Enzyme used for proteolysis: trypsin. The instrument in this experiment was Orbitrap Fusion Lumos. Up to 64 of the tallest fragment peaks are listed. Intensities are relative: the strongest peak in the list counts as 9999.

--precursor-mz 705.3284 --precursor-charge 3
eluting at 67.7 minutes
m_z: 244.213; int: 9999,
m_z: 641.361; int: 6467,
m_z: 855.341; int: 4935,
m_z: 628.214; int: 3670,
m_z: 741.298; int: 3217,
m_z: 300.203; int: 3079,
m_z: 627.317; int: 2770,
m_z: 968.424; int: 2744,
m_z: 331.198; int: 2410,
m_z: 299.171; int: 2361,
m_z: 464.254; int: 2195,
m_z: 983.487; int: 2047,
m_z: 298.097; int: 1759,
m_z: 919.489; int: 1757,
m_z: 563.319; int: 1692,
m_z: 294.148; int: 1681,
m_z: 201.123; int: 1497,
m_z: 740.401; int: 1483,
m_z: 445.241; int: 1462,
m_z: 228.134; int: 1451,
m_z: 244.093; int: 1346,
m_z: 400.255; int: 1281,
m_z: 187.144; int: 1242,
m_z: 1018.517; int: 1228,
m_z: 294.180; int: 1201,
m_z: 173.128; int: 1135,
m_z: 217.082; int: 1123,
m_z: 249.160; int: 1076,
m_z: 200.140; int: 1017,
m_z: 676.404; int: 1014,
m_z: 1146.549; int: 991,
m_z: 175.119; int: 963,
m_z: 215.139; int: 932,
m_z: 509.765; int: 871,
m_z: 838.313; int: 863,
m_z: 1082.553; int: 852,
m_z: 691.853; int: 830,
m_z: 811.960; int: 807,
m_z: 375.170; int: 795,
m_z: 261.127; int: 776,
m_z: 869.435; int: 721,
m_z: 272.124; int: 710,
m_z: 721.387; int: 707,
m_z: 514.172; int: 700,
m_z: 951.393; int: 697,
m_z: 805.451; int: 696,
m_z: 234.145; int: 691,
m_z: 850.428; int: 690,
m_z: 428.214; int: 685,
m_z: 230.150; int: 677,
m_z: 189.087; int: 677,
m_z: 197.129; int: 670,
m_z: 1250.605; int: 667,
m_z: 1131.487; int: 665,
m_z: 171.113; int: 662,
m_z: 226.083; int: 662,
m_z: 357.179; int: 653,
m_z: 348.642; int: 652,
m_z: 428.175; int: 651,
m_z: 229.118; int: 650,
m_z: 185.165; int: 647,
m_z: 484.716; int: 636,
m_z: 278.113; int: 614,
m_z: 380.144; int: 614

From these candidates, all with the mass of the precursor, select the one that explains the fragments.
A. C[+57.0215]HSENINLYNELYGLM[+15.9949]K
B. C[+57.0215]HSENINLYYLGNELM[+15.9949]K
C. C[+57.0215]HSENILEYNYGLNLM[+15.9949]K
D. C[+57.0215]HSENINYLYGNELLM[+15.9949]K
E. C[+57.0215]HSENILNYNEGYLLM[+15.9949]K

A, peptide C[+57.0215]HSENINLYNELYGLM[+15.9949]K. Ion matches (b and y): 15 for A, 12 for B, 5 for C, 9 for D and 12 for E.

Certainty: 0.99
Explained peaks: 230.150 (y2-CH4SO); 294.148 (y2); 298.097 (b2); 357.179 (internal ENI); 400.255 (y4-CH4SO); 428.175 (b7^2+); 464.254 (y4); 484.716 (b8^2+); 514.172 (b4); 563.319 (y5-CH4SO); 627.317 (y5); 628.214 (b5); 676.404 (y6-CH4SO); 740.401 (y6); 741.298 (b6); 838.313 (b7-NH3); 855.341 (b7); 919.489 (y8-CH4SO); 951.393 (b8-NH3); 968.424 (b8); 983.487 (y8); 1082.553 (y9-CH4SO); 1131.487 (b9); 1146.549 (y9)